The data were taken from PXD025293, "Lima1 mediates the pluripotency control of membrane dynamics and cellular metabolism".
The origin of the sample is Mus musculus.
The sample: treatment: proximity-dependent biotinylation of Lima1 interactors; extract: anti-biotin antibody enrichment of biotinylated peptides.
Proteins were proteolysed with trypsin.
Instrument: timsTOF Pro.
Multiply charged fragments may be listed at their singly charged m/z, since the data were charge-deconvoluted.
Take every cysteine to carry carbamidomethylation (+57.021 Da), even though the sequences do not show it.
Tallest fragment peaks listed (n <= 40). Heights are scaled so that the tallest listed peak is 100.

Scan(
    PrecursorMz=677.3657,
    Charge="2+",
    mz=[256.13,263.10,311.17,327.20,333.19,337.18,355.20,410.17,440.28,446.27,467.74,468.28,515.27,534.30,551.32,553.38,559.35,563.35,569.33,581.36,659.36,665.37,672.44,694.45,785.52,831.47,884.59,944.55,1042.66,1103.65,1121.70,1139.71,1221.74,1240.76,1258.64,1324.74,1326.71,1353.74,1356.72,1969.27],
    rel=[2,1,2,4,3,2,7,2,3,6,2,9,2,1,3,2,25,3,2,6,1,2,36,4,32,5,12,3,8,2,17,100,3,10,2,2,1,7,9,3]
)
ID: FDFICQLILGK
Reliability: 60%
Runners-up: none close
Neutral mass: 1352.717 Da
Assigned peaks: y_7 at 831.47, y_8 at 944.55, b_3 at 410.17, b_2 at 263.10